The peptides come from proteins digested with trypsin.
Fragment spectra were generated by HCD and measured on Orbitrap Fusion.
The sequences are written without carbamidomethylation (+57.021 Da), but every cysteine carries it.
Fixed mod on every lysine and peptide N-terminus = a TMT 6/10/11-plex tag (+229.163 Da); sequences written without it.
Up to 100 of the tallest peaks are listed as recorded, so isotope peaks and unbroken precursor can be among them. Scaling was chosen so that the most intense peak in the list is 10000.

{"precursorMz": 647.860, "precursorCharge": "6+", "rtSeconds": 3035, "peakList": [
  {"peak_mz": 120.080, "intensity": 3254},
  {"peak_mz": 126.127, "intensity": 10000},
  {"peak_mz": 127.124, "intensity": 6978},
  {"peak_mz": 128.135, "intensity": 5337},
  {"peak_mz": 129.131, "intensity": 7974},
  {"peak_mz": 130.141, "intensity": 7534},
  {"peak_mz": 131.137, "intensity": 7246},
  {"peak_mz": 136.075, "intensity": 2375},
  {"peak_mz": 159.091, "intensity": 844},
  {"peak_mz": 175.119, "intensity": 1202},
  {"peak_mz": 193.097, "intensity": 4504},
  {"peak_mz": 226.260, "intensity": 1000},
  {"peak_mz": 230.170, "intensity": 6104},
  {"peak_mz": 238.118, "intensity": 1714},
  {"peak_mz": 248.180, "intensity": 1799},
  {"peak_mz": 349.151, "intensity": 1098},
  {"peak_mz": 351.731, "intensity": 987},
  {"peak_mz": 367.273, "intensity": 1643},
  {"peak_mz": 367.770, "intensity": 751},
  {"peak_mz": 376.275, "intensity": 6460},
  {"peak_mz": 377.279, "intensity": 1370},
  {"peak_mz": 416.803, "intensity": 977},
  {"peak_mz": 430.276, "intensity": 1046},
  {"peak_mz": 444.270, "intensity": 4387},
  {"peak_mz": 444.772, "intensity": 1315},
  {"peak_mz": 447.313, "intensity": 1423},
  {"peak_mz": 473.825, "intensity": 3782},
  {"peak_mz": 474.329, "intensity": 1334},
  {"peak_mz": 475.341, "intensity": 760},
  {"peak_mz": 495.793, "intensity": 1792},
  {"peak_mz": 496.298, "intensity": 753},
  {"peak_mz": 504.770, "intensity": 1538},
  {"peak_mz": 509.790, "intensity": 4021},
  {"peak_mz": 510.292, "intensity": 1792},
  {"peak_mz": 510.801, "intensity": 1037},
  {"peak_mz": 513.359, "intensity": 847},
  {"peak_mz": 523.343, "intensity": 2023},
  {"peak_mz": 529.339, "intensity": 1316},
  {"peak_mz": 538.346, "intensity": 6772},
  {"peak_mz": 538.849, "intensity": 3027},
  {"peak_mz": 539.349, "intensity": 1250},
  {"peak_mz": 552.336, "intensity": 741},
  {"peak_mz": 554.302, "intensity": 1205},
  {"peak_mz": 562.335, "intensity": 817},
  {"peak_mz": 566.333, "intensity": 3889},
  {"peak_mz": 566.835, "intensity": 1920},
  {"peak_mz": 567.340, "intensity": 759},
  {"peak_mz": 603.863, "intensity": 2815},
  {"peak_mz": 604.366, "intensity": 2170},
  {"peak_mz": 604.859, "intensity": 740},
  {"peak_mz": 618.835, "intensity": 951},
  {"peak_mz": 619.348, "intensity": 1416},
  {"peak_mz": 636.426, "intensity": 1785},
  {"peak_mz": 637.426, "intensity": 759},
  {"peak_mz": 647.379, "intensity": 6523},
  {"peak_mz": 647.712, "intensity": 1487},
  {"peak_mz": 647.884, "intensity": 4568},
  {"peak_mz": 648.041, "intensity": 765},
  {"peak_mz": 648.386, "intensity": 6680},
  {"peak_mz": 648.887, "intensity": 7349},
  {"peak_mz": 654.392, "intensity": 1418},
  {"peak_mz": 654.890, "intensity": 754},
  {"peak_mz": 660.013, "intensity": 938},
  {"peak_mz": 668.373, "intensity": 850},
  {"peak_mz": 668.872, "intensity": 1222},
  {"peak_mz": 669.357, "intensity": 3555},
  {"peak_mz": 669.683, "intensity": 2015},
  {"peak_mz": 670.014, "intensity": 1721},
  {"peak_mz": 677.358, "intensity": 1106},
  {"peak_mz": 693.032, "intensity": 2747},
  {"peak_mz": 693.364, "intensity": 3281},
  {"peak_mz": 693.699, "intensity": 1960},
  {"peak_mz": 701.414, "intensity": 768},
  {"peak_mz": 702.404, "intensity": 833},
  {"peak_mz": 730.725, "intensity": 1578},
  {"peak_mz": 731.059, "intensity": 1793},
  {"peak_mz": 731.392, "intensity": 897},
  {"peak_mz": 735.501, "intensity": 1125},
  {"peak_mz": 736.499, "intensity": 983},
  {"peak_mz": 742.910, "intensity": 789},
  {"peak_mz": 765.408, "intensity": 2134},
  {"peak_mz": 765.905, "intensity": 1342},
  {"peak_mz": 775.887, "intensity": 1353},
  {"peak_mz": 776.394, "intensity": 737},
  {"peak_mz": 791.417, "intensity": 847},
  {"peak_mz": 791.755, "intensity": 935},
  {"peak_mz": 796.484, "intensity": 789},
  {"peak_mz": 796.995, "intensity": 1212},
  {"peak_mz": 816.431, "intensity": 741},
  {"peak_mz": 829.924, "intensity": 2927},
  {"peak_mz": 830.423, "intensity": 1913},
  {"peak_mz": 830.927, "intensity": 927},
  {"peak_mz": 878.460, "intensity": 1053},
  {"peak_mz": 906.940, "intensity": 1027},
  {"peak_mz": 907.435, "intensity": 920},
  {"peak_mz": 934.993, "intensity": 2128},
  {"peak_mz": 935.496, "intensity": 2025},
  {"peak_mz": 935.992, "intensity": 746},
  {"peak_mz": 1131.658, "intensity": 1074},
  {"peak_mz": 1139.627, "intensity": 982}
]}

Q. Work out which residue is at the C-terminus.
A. K (lysine).

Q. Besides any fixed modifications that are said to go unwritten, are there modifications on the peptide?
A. No, there is none to report.

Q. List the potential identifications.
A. KDGQMLPGEDEPLHALVTANTMENVKK
Probability correct: 0.99
Runners-up: none found

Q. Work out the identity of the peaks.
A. 126.127 reporter, 129.131 reporter, 130.141 reporter, 131.137 reporter, 127.124 reporter, 538.346 y5(2+), 376.275 y1, 230.170 intact tag, 128.135 reporter, 444.270 b4(2+), 509.790 b5(2+), 566.333 b6(2+), 473.825 y4(2+), 669.357 b14(3+), 693.364 b15(3+) isotope, 538.849 y5(2+) isotope, 829.924 b11(2+), 603.863 y6(2+), 693.032 b15(3+), 604.366 y6(2+) isotope, 765.408 b10(2+), 934.993 b13(2+), 935.496 b13(2+) isotope, 693.699 b15(3+) 2nd isotope, 566.835 b6(2+) isotope, 830.423 b11(2+) isotope, 731.059 b16(3+) isotope, 510.292 b5(2+) isotope, 367.273 y2(2+), 730.725 b16(3+), 654.392 y7(2+), 377.279 y1 isotope, 765.905 b10(2+) isotope, 474.329 y4(2+) isotope, 529.339 y5-H2O(2+), 444.772 b4(2+) isotope, 539.349 y5(2+) 2nd isotope, 1131.658 b6, 878.460 b12(2+), 351.731 b2(2+), 416.803 y3(2+), 830.927 b11(2+) 2nd isotope, 731.392 b16(3+) 2nd isotope, 702.404 y8-H2O(2+), 567.340 b6(2+) 2nd isotope, 654.890 y7(2+) isotope, 935.992 b13(2+) 2nd isotope

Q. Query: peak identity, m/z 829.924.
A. That peak, m/z 829.924, is b11(2+): the first 11 residues (KDGQMLPGEDE), charge 2+.